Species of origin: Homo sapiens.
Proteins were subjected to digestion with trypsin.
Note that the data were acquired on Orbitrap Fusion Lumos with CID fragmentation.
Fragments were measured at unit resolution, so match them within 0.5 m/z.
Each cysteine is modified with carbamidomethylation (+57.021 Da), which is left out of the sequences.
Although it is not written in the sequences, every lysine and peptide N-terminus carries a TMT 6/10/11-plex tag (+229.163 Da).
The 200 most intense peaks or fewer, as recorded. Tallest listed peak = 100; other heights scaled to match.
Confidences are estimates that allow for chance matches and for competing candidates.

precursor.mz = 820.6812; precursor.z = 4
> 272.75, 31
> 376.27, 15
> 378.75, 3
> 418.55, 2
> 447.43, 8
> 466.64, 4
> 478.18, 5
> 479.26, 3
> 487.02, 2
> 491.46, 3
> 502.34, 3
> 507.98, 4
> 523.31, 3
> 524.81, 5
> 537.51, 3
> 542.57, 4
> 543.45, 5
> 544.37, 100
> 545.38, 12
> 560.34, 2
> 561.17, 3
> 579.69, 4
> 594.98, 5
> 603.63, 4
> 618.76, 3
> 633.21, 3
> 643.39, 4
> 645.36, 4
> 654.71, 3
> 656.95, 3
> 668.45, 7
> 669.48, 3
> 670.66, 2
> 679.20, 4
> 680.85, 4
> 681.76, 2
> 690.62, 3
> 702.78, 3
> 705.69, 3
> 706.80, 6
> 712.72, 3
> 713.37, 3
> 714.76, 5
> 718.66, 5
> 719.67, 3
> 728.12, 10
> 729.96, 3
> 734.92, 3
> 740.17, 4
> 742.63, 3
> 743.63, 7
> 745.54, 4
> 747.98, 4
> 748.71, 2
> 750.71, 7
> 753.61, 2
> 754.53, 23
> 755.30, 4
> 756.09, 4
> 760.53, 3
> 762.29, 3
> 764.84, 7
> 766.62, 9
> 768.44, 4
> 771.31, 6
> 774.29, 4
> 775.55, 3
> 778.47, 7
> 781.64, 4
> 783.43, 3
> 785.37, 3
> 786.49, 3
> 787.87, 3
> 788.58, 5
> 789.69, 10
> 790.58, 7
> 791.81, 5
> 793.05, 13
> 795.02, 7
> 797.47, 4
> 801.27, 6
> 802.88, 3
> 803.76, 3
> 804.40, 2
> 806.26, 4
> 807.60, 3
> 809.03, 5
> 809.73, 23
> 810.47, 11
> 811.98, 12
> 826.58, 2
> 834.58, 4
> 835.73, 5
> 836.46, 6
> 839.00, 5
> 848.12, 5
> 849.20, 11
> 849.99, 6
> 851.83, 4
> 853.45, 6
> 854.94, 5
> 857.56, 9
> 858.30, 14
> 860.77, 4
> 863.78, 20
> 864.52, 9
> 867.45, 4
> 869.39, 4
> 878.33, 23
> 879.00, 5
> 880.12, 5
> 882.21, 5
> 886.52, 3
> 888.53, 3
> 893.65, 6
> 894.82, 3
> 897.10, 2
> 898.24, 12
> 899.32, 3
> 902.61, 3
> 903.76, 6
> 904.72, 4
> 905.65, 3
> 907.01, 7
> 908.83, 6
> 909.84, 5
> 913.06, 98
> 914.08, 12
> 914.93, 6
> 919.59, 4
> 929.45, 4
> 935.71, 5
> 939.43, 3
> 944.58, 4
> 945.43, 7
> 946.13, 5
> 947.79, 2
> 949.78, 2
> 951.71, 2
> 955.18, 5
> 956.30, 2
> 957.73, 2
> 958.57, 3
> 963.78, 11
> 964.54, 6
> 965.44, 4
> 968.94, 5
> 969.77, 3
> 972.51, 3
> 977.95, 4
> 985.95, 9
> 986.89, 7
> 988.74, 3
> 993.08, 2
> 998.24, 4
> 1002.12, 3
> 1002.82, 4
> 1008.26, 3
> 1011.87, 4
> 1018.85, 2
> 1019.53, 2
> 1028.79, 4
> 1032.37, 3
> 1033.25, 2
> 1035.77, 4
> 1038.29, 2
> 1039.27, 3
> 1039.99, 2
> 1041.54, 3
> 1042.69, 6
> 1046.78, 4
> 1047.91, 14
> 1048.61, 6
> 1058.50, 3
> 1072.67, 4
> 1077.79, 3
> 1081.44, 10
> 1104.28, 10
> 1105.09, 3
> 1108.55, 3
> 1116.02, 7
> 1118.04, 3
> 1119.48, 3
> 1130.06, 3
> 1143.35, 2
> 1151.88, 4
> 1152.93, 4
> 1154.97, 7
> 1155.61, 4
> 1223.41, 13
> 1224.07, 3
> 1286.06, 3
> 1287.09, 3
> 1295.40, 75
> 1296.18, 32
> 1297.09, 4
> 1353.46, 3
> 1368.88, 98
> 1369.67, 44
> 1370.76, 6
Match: ENSTLNCASFTAGIVEAVLTHSGFPAK, probability 0.99
Chemical formula: C139[13C]8H233N35[15N]2O45S
Calculated monoisotopic mass: 3278.7011 Da
Error: -1.6 ppm
Share of listed intensity explained: 37%
Cleavages seen: 13 of 26
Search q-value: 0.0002
Order not fixed by the main ion series: E1-N6, C7-A8, S9-T11, G13-I14, E16-V18, S22-G23, P25-A26
Peaks accounted for:
* 272.75 = y3^2+
* 376.27 = y1
* 544.37 = y3
* 545.38 = y3 iso1
* 728.12 = b11^2+
* 793.05 = y13^2+
* 878.33 = y15^2+
* 888.53 = b6
* 898.24 = b15^2+
* 913.06 = y16^2+ or b24^3+
* 972.51 = y7
* 1047.91 = b18^2+
* 1081.44 = y19^2+
* 1104.28 = b19^2+
* 1223.41 = b21^2+
* 1295.40 = b23^2+
* 1368.88 = b24^2+